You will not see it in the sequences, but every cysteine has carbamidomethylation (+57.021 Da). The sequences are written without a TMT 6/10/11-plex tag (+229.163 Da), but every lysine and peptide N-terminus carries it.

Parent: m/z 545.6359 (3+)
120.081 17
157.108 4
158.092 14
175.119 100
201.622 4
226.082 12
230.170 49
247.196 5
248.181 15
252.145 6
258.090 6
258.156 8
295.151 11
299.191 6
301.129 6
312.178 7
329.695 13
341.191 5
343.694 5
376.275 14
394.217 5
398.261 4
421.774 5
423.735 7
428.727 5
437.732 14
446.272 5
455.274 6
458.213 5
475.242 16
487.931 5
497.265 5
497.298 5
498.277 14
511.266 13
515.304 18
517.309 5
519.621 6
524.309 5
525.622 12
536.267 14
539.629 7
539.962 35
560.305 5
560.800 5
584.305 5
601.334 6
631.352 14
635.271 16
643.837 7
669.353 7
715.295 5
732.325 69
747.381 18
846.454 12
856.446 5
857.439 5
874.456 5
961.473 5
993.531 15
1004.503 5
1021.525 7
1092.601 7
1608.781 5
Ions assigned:
120.08: imm. F
157.11: y1-H2O
158.09: y1-NH3
175.12: y1
230.17: cleaved tag
258.16: y4(2+)
341.19: int PSR
343.69: b4(2+)
394.22: b5(2+)
428.73: b6-H2O(2+)
437.73: b6(2+)
497.30: y4-H2O
498.28: y4-NH3
511.27: b7(2+)
515.30: y4
539.63: precursor-H2O(3+)
539.96: precursor-NH3(3+)
560.80: b8(2+)
643.84: b10-H2O(2+)
669.35: b4-NH3
856.45: b6-H2O
874.46: b6
993.53: a7
1004.50: b7-NH3
1021.53: b7
ID: RGNETSFVPSRR [confident, 99%]
Chemical formula: C66[13C]4H116N23[15N]O21 | Theoretical neutral mass: 1633.8851 Da | Mass error: +0.4 ppm | Explained intensity: 50% | Cleavages seen: 6 of 11 | From protein: Myosin-11 (MYH11, P35749) | Taxon: Homo sapiens | Precursor neutral mass: 1633.886 Da

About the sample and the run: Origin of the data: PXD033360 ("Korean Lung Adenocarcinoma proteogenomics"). Taxon: Homo sapiens. Conditions of this sample: material: lung tissue; clinical group: never-smoker lung adenocarcinoma without EGFR or ALK alteration; extract: tryptic peptides, high-pH reversed-phase fraction, global proteome; fraction: 9. Protease: trypsin. Instrument: Q Exactive; fragmentation: HCD.